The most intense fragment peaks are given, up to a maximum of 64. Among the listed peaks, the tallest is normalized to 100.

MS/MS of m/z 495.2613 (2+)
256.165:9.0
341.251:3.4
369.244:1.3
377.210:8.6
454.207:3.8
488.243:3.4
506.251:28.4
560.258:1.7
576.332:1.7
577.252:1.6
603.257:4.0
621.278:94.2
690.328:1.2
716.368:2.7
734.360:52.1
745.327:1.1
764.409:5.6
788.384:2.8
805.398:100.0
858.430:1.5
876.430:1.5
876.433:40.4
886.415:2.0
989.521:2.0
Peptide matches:
  LAAASGEKGVS | 65%
Neutral mass: 988.508 Da
Fragment ions:
805.40  y9
734.36  y8
876.43  y10
256.17  b3
788.38  y9-NH3
716.37  y8-H2O
989.52  prec
858.43  y10-H2O

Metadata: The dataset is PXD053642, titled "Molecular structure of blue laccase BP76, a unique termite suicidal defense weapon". The sample was taken from Neocapritermes taracua. The peptides result from digestion with trypsin. Acquisition was done on timsTOF SCP.